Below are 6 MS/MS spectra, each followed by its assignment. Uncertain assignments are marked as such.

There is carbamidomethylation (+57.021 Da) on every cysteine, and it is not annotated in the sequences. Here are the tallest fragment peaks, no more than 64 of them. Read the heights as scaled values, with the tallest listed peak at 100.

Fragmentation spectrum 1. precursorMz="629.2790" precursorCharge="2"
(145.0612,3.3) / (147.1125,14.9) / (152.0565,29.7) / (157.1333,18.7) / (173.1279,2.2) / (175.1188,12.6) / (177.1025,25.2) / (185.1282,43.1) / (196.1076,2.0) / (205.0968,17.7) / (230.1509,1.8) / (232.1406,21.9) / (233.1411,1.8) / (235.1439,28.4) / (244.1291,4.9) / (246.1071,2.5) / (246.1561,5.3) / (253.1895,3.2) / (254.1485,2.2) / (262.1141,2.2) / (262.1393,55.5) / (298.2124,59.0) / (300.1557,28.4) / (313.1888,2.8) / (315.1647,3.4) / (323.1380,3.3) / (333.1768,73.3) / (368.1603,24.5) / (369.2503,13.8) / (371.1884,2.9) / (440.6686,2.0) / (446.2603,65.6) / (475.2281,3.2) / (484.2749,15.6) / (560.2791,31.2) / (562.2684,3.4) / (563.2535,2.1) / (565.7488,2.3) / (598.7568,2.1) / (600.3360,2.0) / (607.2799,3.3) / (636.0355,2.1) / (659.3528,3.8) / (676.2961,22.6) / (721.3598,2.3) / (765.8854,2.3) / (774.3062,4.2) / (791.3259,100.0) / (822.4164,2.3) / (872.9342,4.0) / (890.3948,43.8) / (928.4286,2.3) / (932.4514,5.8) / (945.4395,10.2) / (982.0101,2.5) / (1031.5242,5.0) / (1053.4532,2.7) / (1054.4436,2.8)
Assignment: GFYVN[Deamidated]NSQDGR (very strong)
Calculated mass: 1256.5422 Da
Matched intensity: 33%
From protein: Clustered mitochondria protein homolog (clu-1, P34466)
Protein positions: 251-261
Organism: Caenorhabditis elegans
Labelled peaks:
(145.0612,3.3) "n/a" / (147.1125,14.9) "n/a" / (152.0565,29.7) "n/a" / (157.1333,18.7) "n/a" / (173.1279,2.2) "n/a" / (175.1188,12.6) "y1" / (177.1025,25.2) "a2" / (185.1282,43.1) "n/a" / (196.1076,2.0) "n/a" / (205.0968,17.7) "b2" / (230.1509,1.8) "n/a" / (232.1406,21.9) "y2" / (233.1411,1.8) "y2 13C" / (235.1439,28.4) "n/a" / (244.1291,4.9) "n/a" / (246.1071,2.5) "n/a" / (246.1561,5.3) "n/a" / (253.1895,3.2) "n/a" / (254.1485,2.2) "n/a" / (262.1141,2.2) "n/a" / (262.1393,55.5) "n/a" / (298.2124,59.0) "n/a" / (300.1557,28.4) "n/a" / (313.1888,2.8) "n/a" / (315.1647,3.4) "n/a" / (323.1380,3.3) "n/a" / (333.1768,73.3) "n/a" / (368.1603,24.5) "b3" / (369.2503,13.8) "n/a" / (371.1884,2.9) "n/a" / (440.6686,2.0) "n/a" / (446.2603,65.6) "n/a" / (475.2281,3.2) "y4" / (484.2749,15.6) "n/a" / (560.2791,31.2) "n/a" / (562.2684,3.4) "n/a" / (563.2535,2.1) "n/a" / (565.7488,2.3) "n/a" / (598.7568,2.1) "n/a" / (600.3360,2.0) "n/a" / (607.2799,3.3) "n/a" / (636.0355,2.1) "n/a" / (659.3528,3.8) "n/a" / (676.2961,22.6) "y6" / (721.3598,2.3) "n/a" / (765.8854,2.3) "n/a" / (774.3062,4.2) "y7-NH3" / (791.3259,100.0) "y7" / (822.4164,2.3) "n/a" / (872.9342,4.0) "n/a" / (890.3948,43.8) "y8" / (928.4286,2.3) "n/a" / (932.4514,5.8) "n/a" / (945.4395,10.2) "n/a" / (982.0101,2.5) "n/a" / (1031.5242,5.0) "n/a" / (1053.4532,2.7) "y9" / (1054.4436,2.8) "n/a"

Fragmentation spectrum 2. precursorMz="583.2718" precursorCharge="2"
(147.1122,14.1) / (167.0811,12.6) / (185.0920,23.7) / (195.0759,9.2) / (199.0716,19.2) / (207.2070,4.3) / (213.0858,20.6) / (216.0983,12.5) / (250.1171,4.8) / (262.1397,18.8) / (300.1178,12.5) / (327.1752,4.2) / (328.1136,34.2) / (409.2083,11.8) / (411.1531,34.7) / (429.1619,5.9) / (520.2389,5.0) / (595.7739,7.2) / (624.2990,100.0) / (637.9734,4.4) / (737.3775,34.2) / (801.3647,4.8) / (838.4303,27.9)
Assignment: [Delta:H(2)C(2)]-EGDTISQFDK (strong)
Calculated mass: 1164.5299 Da
Matched intensity: 86%
From protein: Lipoamide acyltransferase component of branched-chain alpha-keto acid dehydrogenase complex, mitochondrial (dbt-1, Q23571)
Protein positions: 54-63
Organism: Caenorhabditis elegans
Labelled peaks:
(147.1122,14.1) "y1" / (167.0811,12.6) "n/a" / (185.0920,23.7) "a2" / (195.0759,9.2) "b2-H2O" / (199.0716,19.2) "n/a" / (207.2070,4.3) "n/a" / (213.0858,20.6) "b2" / (216.0983,12.5) "int. SQ" / (250.1171,4.8) "n/a" / (262.1397,18.8) "y2" / (300.1178,12.5) "a3" / (327.1752,4.2) "n/a" / (328.1136,34.2) "b3" / (409.2083,11.8) "y3" / (411.1531,34.7) "b4-H2O" / (429.1619,5.9) "b4" / (520.2389,5.0) "y4-NH3" / (595.7739,7.2) "n/a" / (624.2990,100.0) "y5" / (637.9734,4.4) "n/a" / (737.3775,34.2) "y6" / (801.3647,4.8) "n/a" / (838.4303,27.9) "y7"

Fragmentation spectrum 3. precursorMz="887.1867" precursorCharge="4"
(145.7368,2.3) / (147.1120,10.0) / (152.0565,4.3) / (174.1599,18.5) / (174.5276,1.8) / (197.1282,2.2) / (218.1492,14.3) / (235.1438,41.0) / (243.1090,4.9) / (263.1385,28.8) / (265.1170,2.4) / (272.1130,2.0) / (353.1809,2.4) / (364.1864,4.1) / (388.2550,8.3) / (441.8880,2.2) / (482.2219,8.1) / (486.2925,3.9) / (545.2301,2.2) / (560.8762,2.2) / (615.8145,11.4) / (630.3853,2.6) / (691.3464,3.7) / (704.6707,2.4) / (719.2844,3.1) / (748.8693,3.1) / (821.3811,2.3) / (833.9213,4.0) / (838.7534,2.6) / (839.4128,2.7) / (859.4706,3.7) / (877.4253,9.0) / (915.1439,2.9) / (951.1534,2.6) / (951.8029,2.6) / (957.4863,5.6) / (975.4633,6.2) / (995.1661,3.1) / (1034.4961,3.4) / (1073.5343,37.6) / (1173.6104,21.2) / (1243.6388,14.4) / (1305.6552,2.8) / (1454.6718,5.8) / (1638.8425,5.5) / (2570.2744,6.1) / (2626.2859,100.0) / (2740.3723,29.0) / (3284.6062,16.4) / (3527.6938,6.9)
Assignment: VYTSNNQLGGPEVMFRNGVTHAVVDN[Deamidated]DLEGIAK (moderate) / VYTSNNQLGGPEVMFRN[Deamidated]GVTHAVVDNDLEGIAK (very weak)
Positional isomers that this scan does not fully resolve.
From protein: Acetyl-CoA carboxylase (pod-2, H2L0M0)
Protein positions: 1728-1760
Organism: Caenorhabditis elegans
Labelled peaks under the best match:
(145.7368,2.3) "n/a" / (147.1120,10.0) "y1" / (152.0565,4.3) "n/a" / (174.1599,18.5) "n/a" / (174.5276,1.8) "n/a" / (197.1282,2.2) "n/a" / (218.1492,14.3) "y2" / (235.1438,41.0) "a2" / (243.1090,4.9) "int. NQ" / (263.1385,28.8) "b2" / (265.1170,2.4) "int. YT" / (272.1130,2.0) "n/a" / (353.1809,2.4) "n/a" / (364.1864,4.1) "b3" / (388.2550,8.3) "y4" / (441.8880,2.2) "n/a" / (482.2219,8.1) "n/a" / (486.2925,3.9) "n/a" / (545.2301,2.2) "n/a" / (560.8762,2.2) "n/a" / (615.8145,11.4) "n/a" / (630.3853,2.6) "y6" / (691.3464,3.7) "y13++" / (704.6707,2.4) "n/a" / (719.2844,3.1) "n/a" / (748.8693,3.1) "n/a" / (821.3811,2.3) "n/a" / (833.9213,4.0) "n/a" / (838.7534,2.6) "n/a" / (839.4128,2.7) "n/a" / (859.4706,3.7) "n/a" / (877.4253,9.0) "n/a" / (915.1439,2.9) "n/a" / (951.1534,2.6) "n/a" / (951.8029,2.6) "n/a" / (957.4863,5.6) "n/a" / (975.4633,6.2) "y9" / (995.1661,3.1) "n/a" / (1034.4961,3.4) "b10" / (1073.5343,37.6) "n/a" / (1173.6104,21.2) "y11" / (1243.6388,14.4) "n/a" / (1305.6552,2.8) "n/a" / (1454.6718,5.8) "n/a" / (1638.8425,5.5) "y16" / (2570.2744,6.1) "n/a" / (2626.2859,100.0) "y25" / (2740.3723,29.0) "n/a" / (3284.6062,16.4) "n/a" / (3527.6938,6.9) "n/a"

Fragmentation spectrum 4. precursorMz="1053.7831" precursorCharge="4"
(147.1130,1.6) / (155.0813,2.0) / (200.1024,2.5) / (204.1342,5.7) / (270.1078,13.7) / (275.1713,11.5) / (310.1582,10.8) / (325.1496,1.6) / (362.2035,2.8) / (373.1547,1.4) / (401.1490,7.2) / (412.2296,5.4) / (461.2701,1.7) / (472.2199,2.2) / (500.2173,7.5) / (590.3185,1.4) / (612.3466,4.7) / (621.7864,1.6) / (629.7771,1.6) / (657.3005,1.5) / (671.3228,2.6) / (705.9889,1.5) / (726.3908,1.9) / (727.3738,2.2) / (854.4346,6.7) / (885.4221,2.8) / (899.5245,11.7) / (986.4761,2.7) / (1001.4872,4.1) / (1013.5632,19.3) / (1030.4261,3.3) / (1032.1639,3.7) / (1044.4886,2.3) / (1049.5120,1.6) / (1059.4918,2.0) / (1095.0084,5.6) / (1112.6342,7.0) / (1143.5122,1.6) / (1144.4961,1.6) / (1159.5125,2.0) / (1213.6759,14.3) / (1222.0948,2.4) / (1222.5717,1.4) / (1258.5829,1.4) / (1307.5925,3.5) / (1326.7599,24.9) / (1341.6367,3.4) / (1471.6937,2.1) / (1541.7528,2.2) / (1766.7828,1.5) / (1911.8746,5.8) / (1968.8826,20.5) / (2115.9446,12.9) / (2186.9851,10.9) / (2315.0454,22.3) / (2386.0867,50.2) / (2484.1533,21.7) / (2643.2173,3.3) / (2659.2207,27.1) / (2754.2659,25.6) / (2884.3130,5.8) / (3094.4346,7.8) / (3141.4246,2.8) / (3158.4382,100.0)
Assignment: TREWPSQPHEQTFTGEGFAQAVEGTIITVNPIVEVSQK selected as M+1 (strong)
Calculated mass: 4210.0971 Da
Matched intensity: 48%
From protein: Laminin subunit beta-1 (lam-1, O44565)
Protein positions: 579-616
Organism: Caenorhabditis elegans
Labelled peaks:
(147.1130,1.6) "y1" / (155.0813,2.0) "n/a" / (200.1024,2.5) "int. AQ" / (204.1342,5.7) "n/a" / (270.1078,13.7) "n/a" / (275.1713,11.5) "y2" / (310.1582,10.8) "n/a" / (325.1496,1.6) "n/a" / (362.2035,2.8) "y3" / (373.1547,1.4) "n/a" / (401.1490,7.2) "n/a" / (412.2296,5.4) "n/a" / (461.2701,1.7) "y4" / (472.2199,2.2) "n/a" / (500.2173,7.5) "int. EWPS" / (590.3185,1.4) "y5" / (612.3466,4.7) "n/a" / (621.7864,1.6) "n/a" / (629.7771,1.6) "n/a" / (657.3005,1.5) "n/a" / (671.3228,2.6) "n/a" / (705.9889,1.5) "b18+++" / (726.3908,1.9) "n/a" / (727.3738,2.2) "n/a" / (854.4346,6.7) "n/a" / (885.4221,2.8) "b7" / (899.5245,11.7) "y8" / (986.4761,2.7) "n/a" / (1001.4872,4.1) "n/a" / (1013.5632,19.3) "y9" / (1030.4261,3.3) "n/a" / (1032.1639,3.7) "n/a" / (1044.4886,2.3) "n/a" / (1049.5120,1.6) "n/a" / (1059.4918,2.0) "n/a" / (1095.0084,5.6) "n/a" / (1112.6342,7.0) "y10" / (1143.5122,1.6) "n/a" / (1144.4961,1.6) "n/a" / (1159.5125,2.0) "n/a" / (1213.6759,14.3) "y11" / (1222.0948,2.4) "n/a" / (1222.5717,1.4) "n/a" / (1258.5829,1.4) "n/a" / (1307.5925,3.5) "b23++" / (1326.7599,24.9) "y12" / (1341.6367,3.4) "n/a" / (1471.6937,2.1) "n/a" / (1541.7528,2.2) "n/a" / (1766.7828,1.5) "n/a" / (1911.8746,5.8) "b16" / (1968.8826,20.5) "b17" / (2115.9446,12.9) "b18" / (2186.9851,10.9) "b19" / (2315.0454,22.3) "b20" / (2386.0867,50.2) "b21" / (2484.1533,21.7) "n/a" / (2643.2173,3.3) "n/a" / (2659.2207,27.1) "n/a" / (2754.2659,25.6) "b25-H2O" / (2884.3130,5.8) "n/a" / (3094.4346,7.8) "n/a" / (3141.4246,2.8) "n/a" / (3158.4382,100.0) "n/a"

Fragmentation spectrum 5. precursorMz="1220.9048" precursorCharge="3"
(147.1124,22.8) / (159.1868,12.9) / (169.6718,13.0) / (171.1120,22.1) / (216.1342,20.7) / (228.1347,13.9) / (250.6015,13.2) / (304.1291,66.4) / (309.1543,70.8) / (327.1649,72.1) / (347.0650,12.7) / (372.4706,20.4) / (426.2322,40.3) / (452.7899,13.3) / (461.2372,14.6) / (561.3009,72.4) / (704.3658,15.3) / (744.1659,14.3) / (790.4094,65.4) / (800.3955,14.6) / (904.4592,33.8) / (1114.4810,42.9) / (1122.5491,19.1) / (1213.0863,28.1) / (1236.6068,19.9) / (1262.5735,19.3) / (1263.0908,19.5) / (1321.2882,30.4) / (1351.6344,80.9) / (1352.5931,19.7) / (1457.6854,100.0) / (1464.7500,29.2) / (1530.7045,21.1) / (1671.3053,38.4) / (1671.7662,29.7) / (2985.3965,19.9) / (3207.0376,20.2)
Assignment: SSFPTQVNYLVDLM[Oxidation]HDADFIN[Deamidated]NAFNTQWLDK (moderate) / SSFPTQVNYLVDLM[Oxidation]HDADFINN[Deamidated]AFNTQWLDK (very weak)
From protein: Acetyl-CoA carboxylase (pod-2, H2L0M0)
Protein positions: 630-660
Organism: Caenorhabditis elegans
Labelled peaks under the best match:
(147.1124,22.8) "y1" / (159.1868,12.9) "n/a" / (169.6718,13.0) "n/a" / (171.1120,22.1) "n/a" / (216.1342,20.7) "n/a" / (228.1347,13.9) "int. QV" / (250.6015,13.2) "n/a" / (304.1291,66.4) "b3-H2O" / (309.1543,70.8) "int. PTQ-H2O" / (327.1649,72.1) "int. PTQ" / (347.0650,12.7) "n/a" / (372.4706,20.4) "n/a" / (426.2322,40.3) "int. PTQV" / (452.7899,13.3) "n/a" / (461.2372,14.6) "n/a" / (561.3009,72.4) "y4" / (704.3658,15.3) "n/a" / (744.1659,14.3) "n/a" / (790.4094,65.4) "y6" / (800.3955,14.6) "n/a" / (904.4592,33.8) "y7" / (1114.4810,42.9) "n/a" / (1122.5491,19.1) "y9" / (1213.0863,28.1) "n/a" / (1236.6068,19.9) "b11" / (1262.5735,19.3) "y21++" / (1263.0908,19.5) "n/a" / (1321.2882,30.4) "n/a" / (1351.6344,80.9) "b12" / (1352.5931,19.7) "n/a" / (1457.6854,100.0) "y24++" / (1464.7500,29.2) "b13" / (1530.7045,21.1) "n/a" / (1671.3053,38.4) "n/a" / (1671.7662,29.7) "n/a" / (2985.3965,19.9) "n/a" / (3207.0376,20.2) "n/a"

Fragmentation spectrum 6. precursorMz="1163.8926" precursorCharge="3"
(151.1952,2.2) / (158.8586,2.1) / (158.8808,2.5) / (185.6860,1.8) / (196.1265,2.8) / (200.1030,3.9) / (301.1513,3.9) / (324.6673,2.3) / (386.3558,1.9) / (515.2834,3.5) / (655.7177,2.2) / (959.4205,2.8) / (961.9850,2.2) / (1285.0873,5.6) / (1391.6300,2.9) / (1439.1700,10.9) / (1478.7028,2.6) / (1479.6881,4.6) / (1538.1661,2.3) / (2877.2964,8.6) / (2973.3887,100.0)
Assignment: AQTLTPPPNPQQQLYDEEDLLRESMDTTEK selected as M+2 (very weak) / AQTLTPPPNPQ[Deamidated]QQLYDEEDLLRESMDTTEK selected as M+1 (very weak) / AQTLTPPPNPQQ[Deamidated]QLYDEEDLLRESMDTTEK selected as M+1 (very weak) / AQTLTPPPNPQQQ[Deamidated]LYDEEDLLRESMDTTEK selected as M+1 (very weak)
Deamidation and a 13C precursor both add about 1 Da.
Labelled peaks under the best match:
(151.1952,2.2) "n/a" / (158.8586,2.1) "n/a" / (158.8808,2.5) "n/a" / (185.6860,1.8) "n/a" / (196.1265,2.8) "n/a" / (200.1030,3.9) "b2" / (301.1513,3.9) "b3" / (324.6673,2.3) "n/a" / (386.3558,1.9) "n/a" / (515.2834,3.5) "b5" / (655.7177,2.2) "n/a" / (959.4205,2.8) "n/a" / (961.9850,2.2) "n/a" / (1285.0873,5.6) "n/a" / (1391.6300,2.9) "n/a" / (1439.1700,10.9) "b25-H2O++" / (1478.7028,2.6) "y25-NH3++" / (1479.6881,4.6) "n/a" / (1538.1661,2.3) "n/a" / (2877.2964,8.6) "n/a" / (2973.3887,100.0) "y25"

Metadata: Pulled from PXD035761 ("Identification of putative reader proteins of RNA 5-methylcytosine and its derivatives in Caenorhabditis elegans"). Species sampled: Caenorhabditis elegans. The protease here was trypsin. The instrument was Q Exactive. Where isotope peaks gave a fragment's charge, it was converted to its singly charged m/z.